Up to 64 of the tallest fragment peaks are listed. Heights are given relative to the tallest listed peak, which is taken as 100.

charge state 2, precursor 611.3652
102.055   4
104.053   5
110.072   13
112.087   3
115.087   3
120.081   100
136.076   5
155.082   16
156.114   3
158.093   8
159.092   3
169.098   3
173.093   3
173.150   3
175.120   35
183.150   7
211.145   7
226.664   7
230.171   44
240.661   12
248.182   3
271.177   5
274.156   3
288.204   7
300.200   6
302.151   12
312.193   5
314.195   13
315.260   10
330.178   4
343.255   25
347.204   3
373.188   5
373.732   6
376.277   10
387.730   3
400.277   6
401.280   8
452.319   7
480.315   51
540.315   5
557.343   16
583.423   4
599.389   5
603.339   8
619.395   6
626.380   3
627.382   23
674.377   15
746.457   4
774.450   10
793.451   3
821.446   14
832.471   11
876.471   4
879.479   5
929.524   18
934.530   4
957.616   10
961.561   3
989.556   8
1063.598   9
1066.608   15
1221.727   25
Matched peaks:
- 175.120: y1 +R
- 288.204: y2 +L
- 619.395: y5 +AFI
- 879.479: y7 +ME
- 343.255: b1 +(tmt)-L
- 603.339: b3 +ME
- 674.377: b4 +A
- 821.446: b5 +F
- 934.530: b6 +I
- 158.093: y1-NH3
- 271.177: y2-NH3
- 315.260: a1
- 793.451: a5
- 1221.727: prec
- 102.055: imm. E
- 104.053: imm. M
- 112.087: imm. R-NH3
- 120.081: imm. F
- 230.171: whole tag
Match: (tmt)-LMEAFILR
Match probability: 99%
Other candidates: none in contention
Modified residues: a TMT 6/10/11-plex tag on the N-terminus; Monoisotopic mass: 1220.7154 Da; Mass error: +0.4 ppm; Bonds covered: 6 of 7

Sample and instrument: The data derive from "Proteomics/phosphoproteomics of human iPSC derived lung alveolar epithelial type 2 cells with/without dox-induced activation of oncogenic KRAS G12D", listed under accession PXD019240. Biological source: Homo sapiens. Recorded for this sample: strain: iPSC line with NKX2-1 GFP and SFTPC tdTomato reporters; material: iPSC-derived alveolar epithelial type 2 cells; genotype: doxycycline-inducible KRAS G12D in AAVS1; extract: whole proteome; tmt mix: doxycycline vs vehicle. Digest: trypsin. Mass spectrometer used: Q Exactive HF-X. The peak lists were processed by MaxQuant, which moves fragments of known charge to their 1+ m/z.